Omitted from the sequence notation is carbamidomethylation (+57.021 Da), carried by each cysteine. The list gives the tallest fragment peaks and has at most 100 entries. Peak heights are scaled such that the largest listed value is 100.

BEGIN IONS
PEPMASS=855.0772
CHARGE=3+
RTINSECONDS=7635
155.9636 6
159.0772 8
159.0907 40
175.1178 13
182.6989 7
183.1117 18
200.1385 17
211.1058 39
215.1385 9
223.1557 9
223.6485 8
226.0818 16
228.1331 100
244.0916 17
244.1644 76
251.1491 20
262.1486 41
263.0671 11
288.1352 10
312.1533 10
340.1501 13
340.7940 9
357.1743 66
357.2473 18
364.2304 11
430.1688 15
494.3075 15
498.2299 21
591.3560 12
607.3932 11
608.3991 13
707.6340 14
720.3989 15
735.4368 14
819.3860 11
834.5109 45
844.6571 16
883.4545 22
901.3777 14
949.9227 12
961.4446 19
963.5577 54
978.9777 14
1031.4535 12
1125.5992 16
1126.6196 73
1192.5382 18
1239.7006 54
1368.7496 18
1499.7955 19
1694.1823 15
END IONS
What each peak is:
- 244.1644: y2 +PK
- 357.2473: y3 +L
- 494.3075: y4 +H
- 607.3932: y5 +L
- 834.5109: y7 +VQ
- 963.5577: y8 +E
- 1126.6196: y9 +Y
- 1239.7006: y10 +L
- 1368.7496: y11 +E
- 1499.7955: y12 +M
- 228.1331: b2 +LN
- 357.1743: b3 +E
- 211.1058: b2-NH3
- 340.1501: b3-NH3
- 200.1385: a2
- 159.0772: internal SA
- 223.1557: internal LH-CO
- 226.0818: internal NE-H2O
- 244.0916: internal NE
- 251.1491: internal LH
- 263.0671: internal DM[Oxidation]
- 288.1352: internal WT
- 364.2304: internal LHL
- 430.1688: internal NEW
- 159.0907: Imm-W
Peptide: LNEWTSADM[Oxidation]MELYEVQLHLPK
Estimated confidence: probable, 85%
Other candidates: LNEWTSADMM[Oxidation]ELYEVQLHLPK (unlikely, 10%)
The fragments leave the site open.
Mods: oxidation on M9 | Mass error: -1.4 ppm | Share of listed intensity explained: 67% | Taxon: Homo sapiens | Observed mass: 2562.210 Da

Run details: Organism of origin: Homo sapiens. Sample details: material: monocyte culture supernatant (secretome); method: SDS-PAGE in-gel digest, nanoLC-MS/MS Q Exactive HCD, label-free. Protease: trypsin. Fragmentation was carried out by HCD.